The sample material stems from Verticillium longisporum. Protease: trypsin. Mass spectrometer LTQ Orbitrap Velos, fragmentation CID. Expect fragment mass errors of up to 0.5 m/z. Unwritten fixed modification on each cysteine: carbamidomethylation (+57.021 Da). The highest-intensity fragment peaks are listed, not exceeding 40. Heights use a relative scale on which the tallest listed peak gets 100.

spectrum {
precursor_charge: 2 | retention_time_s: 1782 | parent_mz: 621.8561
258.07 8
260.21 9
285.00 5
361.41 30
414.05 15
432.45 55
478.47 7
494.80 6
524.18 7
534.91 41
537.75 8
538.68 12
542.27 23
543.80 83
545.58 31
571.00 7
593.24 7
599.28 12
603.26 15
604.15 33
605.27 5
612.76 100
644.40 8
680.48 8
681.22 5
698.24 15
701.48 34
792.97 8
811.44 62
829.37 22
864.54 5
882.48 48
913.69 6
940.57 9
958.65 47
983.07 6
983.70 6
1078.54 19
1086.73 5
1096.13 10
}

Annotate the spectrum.
612.76 prec-H2O²⁺, 543.80 y10²⁺, 811.44 b8, 432.45 y4, 882.48 b9, 958.65 y9, 701.48 y7, 545.58 y5, 361.41 y3, 542.27 b5, 829.37 y8, 1078.54 b11-H2O, 414.05 b4, 698.24 b7, 599.28 b6, 260.21 y2, 940.57 y9-H2O, 680.48 b7-H2O, 644.40 y6, 593.24 y11²⁺, 524.18 b5-H2O, 983.70 b10, 1086.73 y10, 681.22 b7-NH3, 864.54 b9-H2O, 285.00 b3

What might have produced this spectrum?
GVQEQGVIATIK
Match confidence: 99%
Other contenders: none

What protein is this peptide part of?
beta-glucosidase (BN1708_005852, A0A0G4MEI7), residues 196 to 207 (not unique: other genes encoding it, 6).

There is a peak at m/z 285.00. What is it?
m/z 285.00: b3, the first 3 residues (GVQ), charge 1+.

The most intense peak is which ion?
Peak m/z 612.76 -> prec-H2O²⁺: the whole peptide after loss of water.

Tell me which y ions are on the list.
y2, y3, y4, y5, y6, y7, y8, y9, y10 and y11.